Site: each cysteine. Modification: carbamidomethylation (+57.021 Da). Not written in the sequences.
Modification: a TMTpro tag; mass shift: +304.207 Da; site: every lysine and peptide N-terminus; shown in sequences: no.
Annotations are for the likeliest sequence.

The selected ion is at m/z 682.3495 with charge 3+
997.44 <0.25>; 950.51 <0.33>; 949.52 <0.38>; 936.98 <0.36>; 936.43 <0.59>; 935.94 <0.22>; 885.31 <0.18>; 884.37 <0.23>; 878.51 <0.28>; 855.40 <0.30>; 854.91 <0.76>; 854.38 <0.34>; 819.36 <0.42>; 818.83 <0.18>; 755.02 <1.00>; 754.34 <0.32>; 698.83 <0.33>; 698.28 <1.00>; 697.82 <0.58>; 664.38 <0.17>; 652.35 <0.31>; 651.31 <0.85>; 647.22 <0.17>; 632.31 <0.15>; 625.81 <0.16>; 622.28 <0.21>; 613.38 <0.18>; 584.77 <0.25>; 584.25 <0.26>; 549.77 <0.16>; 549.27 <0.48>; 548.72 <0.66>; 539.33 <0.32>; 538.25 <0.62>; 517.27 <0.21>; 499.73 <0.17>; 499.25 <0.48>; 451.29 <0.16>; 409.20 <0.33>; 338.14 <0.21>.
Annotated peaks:
338.14	y2 +YR
409.20	y3 +A
538.25	y4 +E
651.31	y5 +L
878.51	y7 +NL
949.52	y8 +A
884.37	b5
997.44	b6 +L
548.72	b7^2 +V
584.25	b8^2 +A
698.28	b10^2 +NL
754.34	b11^2 +L
819.36	b12^2 +E
854.91	b13^2 +A
936.43	b14^2 +Y
632.31	b9-H2O^2
652.35	y5 iso1
Plausible peptides:
* AMM(ox)DDLVANLLEAYR - 55%
* AM(ox)MDDLVANLLEAYR - 45%
Source protein: Peptidase, M13 family (PepO) (KY5_7856, A0A291QN07)
Organism: Streptomyces formicae
Measured neutral mass: 2044.027 Da

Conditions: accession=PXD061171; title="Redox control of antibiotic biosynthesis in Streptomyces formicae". The sample derives from Streptomyces formicae. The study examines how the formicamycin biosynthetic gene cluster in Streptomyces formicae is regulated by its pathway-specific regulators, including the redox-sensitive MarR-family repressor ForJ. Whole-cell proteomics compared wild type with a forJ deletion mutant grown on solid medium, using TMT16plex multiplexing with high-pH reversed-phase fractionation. Sample details: material: whole-cell biomass; medium: SFM agar; time: 5 days growth. The digesting enzyme was trypsin. Run on Orbitrap Eclipse, fragmented with CID. Fragment m/z values are accurate only to about 0.5.